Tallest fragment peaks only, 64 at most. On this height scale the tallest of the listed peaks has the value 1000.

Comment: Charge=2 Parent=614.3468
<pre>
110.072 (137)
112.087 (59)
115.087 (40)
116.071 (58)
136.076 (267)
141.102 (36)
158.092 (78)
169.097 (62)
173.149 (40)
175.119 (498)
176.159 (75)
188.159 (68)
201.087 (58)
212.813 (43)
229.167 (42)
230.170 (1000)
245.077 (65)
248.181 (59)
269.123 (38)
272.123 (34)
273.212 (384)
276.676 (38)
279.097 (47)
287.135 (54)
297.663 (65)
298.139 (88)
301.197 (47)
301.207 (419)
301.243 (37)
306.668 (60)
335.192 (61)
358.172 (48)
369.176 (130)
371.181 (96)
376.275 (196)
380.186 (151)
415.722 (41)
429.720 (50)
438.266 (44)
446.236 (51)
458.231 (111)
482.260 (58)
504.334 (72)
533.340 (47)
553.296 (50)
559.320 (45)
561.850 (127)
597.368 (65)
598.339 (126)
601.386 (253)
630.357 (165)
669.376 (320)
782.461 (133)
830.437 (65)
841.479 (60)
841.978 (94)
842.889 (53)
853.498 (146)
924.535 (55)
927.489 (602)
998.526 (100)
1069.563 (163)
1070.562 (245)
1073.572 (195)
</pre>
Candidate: [+229.1629]-APAEALAAER, 0.99
Mods: a TMT 6/10/11-plex tag on the N-terminus
Formula: C50[13C]4H91N14[15N]O17
Monoisotopic mass: 1226.6822 Da
Error: -2.6 ppm
Share of listed intensity explained: 57%
Cleavages seen: 8 of 9
Organism: Equus caballus
Stretches of unproven order: A3-E4
Fragment annotation:
m/z 175.119: y1 +R
m/z 446.236: y4 +AAE
m/z 559.320: y5 +L
m/z 630.357: y6 +A
m/z 830.437: y8 +AE
m/z 415.722: y8²⁺
m/z 927.489: y9 +P
m/z 301.207: b1 +[+229.1629]-A
m/z 598.339: b4 +PAE
m/z 669.376: b5 +A
m/z 782.461: b6 +L
m/z 853.498: b7 +A
m/z 924.535: b8 +A
m/z 158.092: y1-NH3
m/z 287.135: y2-NH3
m/z 358.172: y3-NH3
m/z 273.212: a1
m/z 272.123: internal AEA
m/z 298.139: internal PAE
m/z 369.176: internal PAEA
m/z 482.260: internal PAEAL
m/z 553.296: internal PAEALA
m/z 112.087: R-NH3 immonium
m/z 230.170: whole tag

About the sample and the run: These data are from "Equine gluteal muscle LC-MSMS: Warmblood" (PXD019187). In terms of species, the sample is from Equus caballus. Protease: trypsin. The data come from Q Exactive HF.